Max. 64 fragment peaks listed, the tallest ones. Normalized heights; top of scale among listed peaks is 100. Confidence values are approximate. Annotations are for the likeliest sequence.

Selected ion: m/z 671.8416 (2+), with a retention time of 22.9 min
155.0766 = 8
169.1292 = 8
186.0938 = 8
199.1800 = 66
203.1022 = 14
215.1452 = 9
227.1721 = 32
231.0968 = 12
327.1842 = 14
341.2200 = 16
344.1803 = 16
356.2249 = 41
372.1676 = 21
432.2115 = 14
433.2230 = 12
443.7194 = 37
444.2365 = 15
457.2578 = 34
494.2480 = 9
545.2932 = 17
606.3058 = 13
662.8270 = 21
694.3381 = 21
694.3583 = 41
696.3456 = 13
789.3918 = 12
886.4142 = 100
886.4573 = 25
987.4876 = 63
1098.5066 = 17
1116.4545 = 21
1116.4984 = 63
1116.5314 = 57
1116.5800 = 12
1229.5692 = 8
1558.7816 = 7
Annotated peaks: y3 (432.2115), y6 (789.3918), y7 (886.4142), y7++ (443.7194), y8 (987.4876), y8++ (494.2480), y9 (1116.5314), b2 (227.1721), b3 (356.2249), b4 (457.2578), y9-H2O (1098.5066), y10-H2O++ (606.3058), a2 (199.1800), internal-ET-CO (203.1022), internal-ET (231.0968)
Match: ILETPEDIQER (0.90)
Chemical formula: C57H95N15O22; Explained intensity: 58%; Backbone bonds with an ion: 5 of 10; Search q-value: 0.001; Protein: Uncharacterized protein (T265_13055, A0A075AI56); Position in protein: 10-20; Species: Opisthorchis viverrini; Order taken from the database: E6-I8, Q9-R11

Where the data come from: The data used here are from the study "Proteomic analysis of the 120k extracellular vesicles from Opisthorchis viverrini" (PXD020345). Sample source (organism): Opisthorchis viverrini. Sample conditions: material: 120k extracellular vesicles from adult worm excretory/secretory products; medium: RPMI 1640 with 1% glucose; extract: surface peptides (trypsin shaving). Enzymatic digestion was performed using trypsin. Instrument of acquisition: TripleTOF 6600.